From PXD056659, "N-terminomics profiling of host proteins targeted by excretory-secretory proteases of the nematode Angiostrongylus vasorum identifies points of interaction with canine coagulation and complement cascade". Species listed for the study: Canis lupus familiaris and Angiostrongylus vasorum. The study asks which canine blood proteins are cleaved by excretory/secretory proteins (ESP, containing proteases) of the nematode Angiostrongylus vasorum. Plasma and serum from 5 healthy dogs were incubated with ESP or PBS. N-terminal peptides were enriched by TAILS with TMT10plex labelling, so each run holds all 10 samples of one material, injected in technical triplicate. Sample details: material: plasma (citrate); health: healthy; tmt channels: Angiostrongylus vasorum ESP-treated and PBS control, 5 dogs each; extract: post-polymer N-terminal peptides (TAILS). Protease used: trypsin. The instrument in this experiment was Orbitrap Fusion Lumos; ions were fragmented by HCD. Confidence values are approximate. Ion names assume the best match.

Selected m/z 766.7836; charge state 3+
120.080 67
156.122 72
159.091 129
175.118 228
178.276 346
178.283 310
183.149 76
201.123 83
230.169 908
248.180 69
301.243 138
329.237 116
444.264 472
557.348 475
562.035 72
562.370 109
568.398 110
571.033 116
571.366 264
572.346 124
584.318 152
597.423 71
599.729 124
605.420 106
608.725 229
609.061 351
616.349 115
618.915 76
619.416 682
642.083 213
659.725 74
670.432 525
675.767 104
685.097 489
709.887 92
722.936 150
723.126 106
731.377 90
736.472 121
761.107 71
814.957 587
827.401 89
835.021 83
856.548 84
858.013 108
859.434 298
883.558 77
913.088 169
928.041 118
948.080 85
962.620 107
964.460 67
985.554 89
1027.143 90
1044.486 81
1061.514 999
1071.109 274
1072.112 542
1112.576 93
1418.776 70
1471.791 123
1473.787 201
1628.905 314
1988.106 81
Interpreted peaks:
| m/z | ion |
|---|---|
| 175.118 | y1 |
| 584.318 | y4 |
| 827.401 | y6 |
| 964.460 | y7 |
| 1061.514 | y8 |
| 1418.776 | y9 |
| 709.887 | y9++ |
| 1628.905 | y11 |
| 814.957 | y11++ |
| 928.041 | y13++ |
| 985.554 | y14++ |
| 329.237 | b1 |
| 444.264 | b2 |
| 557.348 | b3 |
| 670.432 | b4 |
| 619.416 | b7++ |
| 736.472 | b9++ |
| 858.013 | b11++ |
| 1044.486 | y8-NH3 |
| 301.243 | a1 |
| 761.107 | prec-NH3+++ |
| 568.398 | PLK(+229.16) internal |
| 120.080 | Imm-F |
| 230.169 | cleaved tag |
Candidates, best first:
1. (+229.16)-VDLLPLK(+229.16)PHNEYVFR, probability 99%
Theoretical neutral mass: 2297.3302 Da
Precursor error: -0.5 ppm
Cleavages seen: 10 of 14
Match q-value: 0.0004
Neutral mass: 2297.329 Da
Specificity: one end was not made by the enzyme
Order taken from the database: P5-L6, N10-E11, Y12-F14